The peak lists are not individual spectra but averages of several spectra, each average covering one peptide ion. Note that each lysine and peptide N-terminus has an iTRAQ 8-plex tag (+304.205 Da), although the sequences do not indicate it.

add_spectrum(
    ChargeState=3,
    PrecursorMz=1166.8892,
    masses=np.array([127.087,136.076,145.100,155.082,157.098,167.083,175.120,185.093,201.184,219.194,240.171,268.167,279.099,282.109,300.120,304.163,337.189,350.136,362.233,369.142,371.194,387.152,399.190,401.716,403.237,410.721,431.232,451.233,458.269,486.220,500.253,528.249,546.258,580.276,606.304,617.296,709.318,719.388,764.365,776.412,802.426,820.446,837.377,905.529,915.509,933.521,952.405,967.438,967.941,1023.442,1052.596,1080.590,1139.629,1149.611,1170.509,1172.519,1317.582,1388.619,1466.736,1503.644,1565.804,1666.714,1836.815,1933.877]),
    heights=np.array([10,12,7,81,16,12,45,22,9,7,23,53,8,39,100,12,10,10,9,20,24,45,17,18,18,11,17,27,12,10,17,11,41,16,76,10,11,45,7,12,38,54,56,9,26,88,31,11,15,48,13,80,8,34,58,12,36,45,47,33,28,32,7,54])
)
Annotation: y1 175.12 | y2 304.16 | y3 451.23 | y4 580.28 | y5 709.32 | y6 837.38 | y7 952.41 | y8 1023.44 | y9 1170.51 | y10 1317.58 | y11 1388.62 | y12 1503.64 | y13 1666.71 | y15 1836.82 | y16 1933.88 | y16(2+) 967.44 | b1 362.23 | b3 606.30 | b4 719.39 | b5 820.45 | b6 933.52 | b7 1080.59 | b11 1466.74 | b12 1565.80 | b5-H2O 802.43 | b6-H2O 915.51 | b8-H2O 1149.61 | a6 905.53 | a7 1052.60 | int PG-CO 127.09 | int PG 155.08 | int SP-CO 157.10 | int SP-H2O 167.08 | int SP 185.09 | int PGL 268.17 | int YD 279.10 | int PSD-H2O 282.11 | int PSD 300.12 | int YDA 350.14 | int QEE-H2O 369.14 | int QEE 387.15 | int PSDV 399.19 | int PGLY 431.23 | int PGLYD 546.26 | int PGLYDA 617.30 | imm(Y) 136.08 | y16(2+) isotope 967.94
Rank 1: GEDITLFSPSDVPGLYDAFFADQEEFER
Probability: 0.99
PTMs: only the fixed ones; Elemental formula: C152[13C]7H228N35[15N]O53; Calculated mass: 3497.6458 Da; Explained intensity: 88%; Cleavages seen: 22 of 27; Protein match: Ribonucleoside-diphosphate reductase 1 subunit alpha (nrdA, P00452)

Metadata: The biological source of the sample is Escherichia coli. The peptide ions were fragmented by HCD.